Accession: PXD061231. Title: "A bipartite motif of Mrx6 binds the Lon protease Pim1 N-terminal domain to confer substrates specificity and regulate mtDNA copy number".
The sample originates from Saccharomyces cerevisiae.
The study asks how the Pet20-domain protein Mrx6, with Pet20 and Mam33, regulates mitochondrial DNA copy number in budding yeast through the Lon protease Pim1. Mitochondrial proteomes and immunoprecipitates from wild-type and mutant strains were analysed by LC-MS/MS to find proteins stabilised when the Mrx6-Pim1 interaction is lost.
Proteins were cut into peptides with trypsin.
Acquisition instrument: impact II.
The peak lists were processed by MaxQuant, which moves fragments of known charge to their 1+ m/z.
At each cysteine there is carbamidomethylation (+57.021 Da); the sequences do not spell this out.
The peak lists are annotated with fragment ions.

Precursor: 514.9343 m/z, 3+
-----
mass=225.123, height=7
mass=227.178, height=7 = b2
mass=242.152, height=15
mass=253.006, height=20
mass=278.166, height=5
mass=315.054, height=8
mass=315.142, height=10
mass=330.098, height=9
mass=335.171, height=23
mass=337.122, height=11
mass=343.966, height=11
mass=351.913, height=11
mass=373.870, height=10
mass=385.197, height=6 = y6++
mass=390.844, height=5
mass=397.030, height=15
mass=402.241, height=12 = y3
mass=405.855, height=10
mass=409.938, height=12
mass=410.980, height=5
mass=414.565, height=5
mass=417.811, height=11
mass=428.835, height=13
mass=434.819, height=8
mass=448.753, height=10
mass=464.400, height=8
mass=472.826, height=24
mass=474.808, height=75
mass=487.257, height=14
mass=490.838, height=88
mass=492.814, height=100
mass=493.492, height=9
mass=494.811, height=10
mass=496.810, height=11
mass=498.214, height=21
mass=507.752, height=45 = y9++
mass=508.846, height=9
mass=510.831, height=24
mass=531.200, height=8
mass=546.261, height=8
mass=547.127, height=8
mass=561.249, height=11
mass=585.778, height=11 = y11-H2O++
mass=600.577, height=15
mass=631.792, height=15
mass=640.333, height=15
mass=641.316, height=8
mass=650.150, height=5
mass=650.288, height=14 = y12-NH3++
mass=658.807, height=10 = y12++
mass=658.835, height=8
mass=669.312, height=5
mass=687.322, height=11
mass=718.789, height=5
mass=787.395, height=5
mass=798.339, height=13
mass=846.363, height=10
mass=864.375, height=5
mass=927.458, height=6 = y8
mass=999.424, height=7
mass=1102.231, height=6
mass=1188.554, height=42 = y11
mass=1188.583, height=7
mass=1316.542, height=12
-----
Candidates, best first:
1) IIQSSSGTETHNIR, fairly confident
Chemical formula: C63H107N21O24 | Calculated mass: 1541.7798 Da | Error: +0.8 ppm | Matched intensity: 16% | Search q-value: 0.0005 | Source protein: ATPase synthesis protein 25, mitochondrial (ATP25, Q03153) | Species: Saccharomyces cerevisiae | Residues the ladder does not order: G7-T8, E9-H11, N12-R14